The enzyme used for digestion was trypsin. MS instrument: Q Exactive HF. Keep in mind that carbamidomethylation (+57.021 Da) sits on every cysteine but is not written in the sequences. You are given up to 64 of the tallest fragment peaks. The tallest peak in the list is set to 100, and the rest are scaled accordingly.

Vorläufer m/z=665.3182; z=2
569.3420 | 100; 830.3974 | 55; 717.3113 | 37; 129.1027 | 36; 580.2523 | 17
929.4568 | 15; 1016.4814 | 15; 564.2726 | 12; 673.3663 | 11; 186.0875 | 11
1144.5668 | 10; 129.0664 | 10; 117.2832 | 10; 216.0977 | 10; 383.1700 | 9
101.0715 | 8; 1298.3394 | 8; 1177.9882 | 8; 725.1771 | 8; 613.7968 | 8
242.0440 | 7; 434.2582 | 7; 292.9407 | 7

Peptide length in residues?
Its length is 12 residues.

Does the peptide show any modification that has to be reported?
No modifications to list.

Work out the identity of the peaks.
580.2523 → y5+
717.3113 → y6+
830.3974 → y7+
929.4568 → y8+
1144.5668 → y10+
186.0875 → b2+
564.2726 → y10-NH3++
383.1700 → b4-H2O+
216.0977 → internal QS
101.0715 → immonium Q

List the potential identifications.
- GQQSVLHCSGTR (confidence 99%)

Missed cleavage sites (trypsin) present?
The peptide contains none.

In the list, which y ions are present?
y5, y6, y7, y8 and y10.

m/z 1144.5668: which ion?
Identity of m/z 1144.5668: y10+ - the last 10 residues (QSVLHCSGTR), charge 1+.